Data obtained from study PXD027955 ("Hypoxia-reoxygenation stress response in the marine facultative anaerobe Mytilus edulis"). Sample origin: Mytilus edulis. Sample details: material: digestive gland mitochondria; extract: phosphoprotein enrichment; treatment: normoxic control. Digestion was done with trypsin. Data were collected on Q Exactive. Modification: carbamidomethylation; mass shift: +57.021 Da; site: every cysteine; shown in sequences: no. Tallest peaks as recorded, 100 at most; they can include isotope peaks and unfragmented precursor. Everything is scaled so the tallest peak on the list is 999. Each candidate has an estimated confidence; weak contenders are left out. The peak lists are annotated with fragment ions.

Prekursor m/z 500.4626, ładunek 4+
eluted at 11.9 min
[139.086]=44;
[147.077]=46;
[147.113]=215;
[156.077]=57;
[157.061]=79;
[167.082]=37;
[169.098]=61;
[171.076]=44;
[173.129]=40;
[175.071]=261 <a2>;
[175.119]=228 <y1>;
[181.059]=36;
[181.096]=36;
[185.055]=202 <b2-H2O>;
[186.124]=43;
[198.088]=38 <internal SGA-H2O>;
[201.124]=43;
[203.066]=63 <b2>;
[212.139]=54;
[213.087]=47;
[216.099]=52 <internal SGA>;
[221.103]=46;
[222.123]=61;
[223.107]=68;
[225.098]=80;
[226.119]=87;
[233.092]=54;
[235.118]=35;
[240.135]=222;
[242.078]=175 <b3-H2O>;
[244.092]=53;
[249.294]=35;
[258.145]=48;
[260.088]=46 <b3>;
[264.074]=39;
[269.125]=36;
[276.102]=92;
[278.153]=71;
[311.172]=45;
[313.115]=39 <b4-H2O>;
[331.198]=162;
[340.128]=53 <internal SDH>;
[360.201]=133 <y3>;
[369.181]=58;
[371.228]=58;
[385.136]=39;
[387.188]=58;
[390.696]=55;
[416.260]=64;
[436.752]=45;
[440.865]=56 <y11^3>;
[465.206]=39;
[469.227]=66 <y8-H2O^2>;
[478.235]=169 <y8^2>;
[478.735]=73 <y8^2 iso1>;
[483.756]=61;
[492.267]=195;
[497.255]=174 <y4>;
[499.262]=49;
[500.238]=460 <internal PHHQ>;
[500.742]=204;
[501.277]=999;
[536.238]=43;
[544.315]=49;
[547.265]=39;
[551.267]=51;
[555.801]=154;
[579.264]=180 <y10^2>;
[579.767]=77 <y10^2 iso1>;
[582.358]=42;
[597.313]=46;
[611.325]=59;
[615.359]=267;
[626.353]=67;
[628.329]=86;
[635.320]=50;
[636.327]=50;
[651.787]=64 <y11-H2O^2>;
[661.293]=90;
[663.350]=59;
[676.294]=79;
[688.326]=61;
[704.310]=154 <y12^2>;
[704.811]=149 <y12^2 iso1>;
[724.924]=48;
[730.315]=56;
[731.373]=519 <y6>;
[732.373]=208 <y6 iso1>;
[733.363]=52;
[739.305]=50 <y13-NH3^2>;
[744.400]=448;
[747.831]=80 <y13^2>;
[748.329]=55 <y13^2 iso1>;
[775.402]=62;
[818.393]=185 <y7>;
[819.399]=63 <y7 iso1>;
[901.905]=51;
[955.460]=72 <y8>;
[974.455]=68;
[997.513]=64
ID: DSGASSSSYSDHSPHHQGR
Certainty: 99%
Could also be: -
Mods: none | Elemental formula: C79H115N29O33 | Monoisotopic mass: 1997.8212 Da | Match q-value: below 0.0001 | Species: Mytilus edulis | Residues the ladder does not order: D1-S2, A4-S6, S10-D11, P14-H15, Q17-G18